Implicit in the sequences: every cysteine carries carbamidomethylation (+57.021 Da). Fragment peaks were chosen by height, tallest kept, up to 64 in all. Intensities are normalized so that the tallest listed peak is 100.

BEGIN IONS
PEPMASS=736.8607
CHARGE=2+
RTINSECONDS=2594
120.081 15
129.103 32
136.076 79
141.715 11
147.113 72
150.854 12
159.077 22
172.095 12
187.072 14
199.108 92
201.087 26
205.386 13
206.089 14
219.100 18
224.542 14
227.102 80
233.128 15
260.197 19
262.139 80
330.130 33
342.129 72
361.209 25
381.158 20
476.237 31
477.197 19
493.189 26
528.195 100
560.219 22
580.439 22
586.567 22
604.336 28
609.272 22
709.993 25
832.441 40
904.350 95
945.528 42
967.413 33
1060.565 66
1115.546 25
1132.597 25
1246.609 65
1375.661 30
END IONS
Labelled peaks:
m/z 147.11: y1
m/z 262.14: y2
m/z 361.21: y3
m/z 476.24: y4
m/z 604.34: y5
m/z 832.44: y7
m/z 945.53: y8
m/z 1060.57: y9
m/z 1246.61: y11
m/z 1375.66: y12
m/z 227.10: b2
m/z 342.13: b3
m/z 528.20: b5
m/z 129.10: y1-H2O
m/z 199.11: a2
m/z 159.08: int DA-CO
m/z 187.07: int DA
m/z 330.13: int DVD
Rank 1: PEDADIDLKDVDK (99%)
Mods: none | Chemical formula: C62H101N15O26 | Monoisotopic mass: 1471.7042 Da | Bonds covered: 11 of 12 | From protein: Peptidyl-prolyl cis-trans isomerase D (PPID, Q08752) | Location: 206-218 | Order not shown by the fragments: D7-L8

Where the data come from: Source organism: Homo sapiens. Method used for fragmentation: HCD.